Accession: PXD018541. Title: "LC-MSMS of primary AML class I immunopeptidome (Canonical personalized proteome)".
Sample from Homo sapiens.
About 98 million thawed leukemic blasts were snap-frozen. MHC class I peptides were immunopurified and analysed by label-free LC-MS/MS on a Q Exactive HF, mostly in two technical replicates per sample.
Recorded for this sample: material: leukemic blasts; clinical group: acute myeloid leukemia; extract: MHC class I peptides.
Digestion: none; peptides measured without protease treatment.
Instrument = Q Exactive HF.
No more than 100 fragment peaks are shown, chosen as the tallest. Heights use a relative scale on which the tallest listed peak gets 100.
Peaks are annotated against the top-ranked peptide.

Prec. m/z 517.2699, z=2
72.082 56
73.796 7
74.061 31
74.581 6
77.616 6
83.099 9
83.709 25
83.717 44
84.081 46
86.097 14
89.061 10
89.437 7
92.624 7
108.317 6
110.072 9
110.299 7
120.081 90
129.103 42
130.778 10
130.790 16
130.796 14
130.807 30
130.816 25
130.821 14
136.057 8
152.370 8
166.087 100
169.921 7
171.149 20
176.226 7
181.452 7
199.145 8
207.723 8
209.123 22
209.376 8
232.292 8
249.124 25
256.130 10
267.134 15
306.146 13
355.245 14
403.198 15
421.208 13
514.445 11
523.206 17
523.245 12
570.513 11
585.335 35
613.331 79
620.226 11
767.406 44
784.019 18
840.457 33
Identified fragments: y1+ (166.087), y2+ (267.134), y4+ (421.208), b2+ (199.145), b3+ (355.245), b5+ (613.331), b7+ (767.406), y2-H2O+ (249.124), y3-H2O+ (306.146), y4-H2O+ (403.198), a2+ (171.149), a5+ (585.335), internal PGT (256.130), immonium V (72.082), immonium T (74.061), immonium F (120.081)
Leading candidate: VVREEPGTF
How sure: strong
Other contenders: LKDQQPGTF [very weak]
The evidence is split between these peptides.
Explained intensity: 51%
Bond coverage: 5 of 8
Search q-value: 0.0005
Protein match: Pleckstrin homology domain-containing family J member 1 (PLEKHJ1, Q9NW61)
Protein's organism: Homo sapiens
Neutral mass: 1032.525 Da